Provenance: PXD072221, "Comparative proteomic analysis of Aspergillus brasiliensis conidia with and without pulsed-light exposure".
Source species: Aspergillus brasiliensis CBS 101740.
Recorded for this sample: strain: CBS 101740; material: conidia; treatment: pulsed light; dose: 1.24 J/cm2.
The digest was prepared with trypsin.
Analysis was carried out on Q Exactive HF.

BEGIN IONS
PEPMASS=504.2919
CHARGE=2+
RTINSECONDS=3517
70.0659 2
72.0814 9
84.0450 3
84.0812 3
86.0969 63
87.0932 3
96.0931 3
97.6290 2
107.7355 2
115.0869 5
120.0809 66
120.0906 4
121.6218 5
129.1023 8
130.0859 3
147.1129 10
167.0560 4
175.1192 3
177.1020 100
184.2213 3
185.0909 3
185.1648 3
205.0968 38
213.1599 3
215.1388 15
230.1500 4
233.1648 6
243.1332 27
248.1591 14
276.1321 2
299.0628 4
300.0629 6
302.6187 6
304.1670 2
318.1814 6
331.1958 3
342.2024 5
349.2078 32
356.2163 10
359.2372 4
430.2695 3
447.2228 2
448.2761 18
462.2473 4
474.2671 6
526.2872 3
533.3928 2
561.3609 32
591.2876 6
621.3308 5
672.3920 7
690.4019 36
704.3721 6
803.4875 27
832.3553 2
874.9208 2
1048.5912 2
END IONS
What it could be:
  GFLEIVTTK 99%
Modified residues: none
Chemical formula: C47H78N10O14
Precursor mass error: -0.6 ppm
Cleavages seen: 7 of 8
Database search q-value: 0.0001
Protein: Superoxide dismutase (ASPBRDRAFT_39460, A0A1L9URV2)
Protein positions: 141-149
Taxon: Aspergillus brasiliensis
Precursor neutral mass: 1006.569 Da
Residues whose order the peaks leave open: G1-F2
What each peak is: 72.0814 -> imm. V, 84.0450 -> imm. E-H2O, 84.0812 -> imm. K-NH3, 86.0969 -> imm. L/I, 120.0809 -> imm. F, 129.1023 -> y1-H2O, 130.0859 -> y1-NH3, 147.1129 -> y1, 177.1020 -> a2, 185.1648 -> int(IV-CO), 205.0968 -> b2, 213.1599 -> int(IV), 215.1388 -> int(LE-CO), 230.1500 -> y2-H2O, 243.1332 -> int(LE), 248.1591 -> y2, 318.1814 -> b3, 331.1958 -> y3-H2O, 342.2024 -> int(EIV), 349.2078 -> y3, 356.2163 -> int(LEI), 430.2695 -> y4-H2O, 447.2228 -> b4, 448.2761 -> y4, 561.3609 -> y5, 672.3920 -> y6-H2O, 690.4019 -> y6, 803.4875 -> y7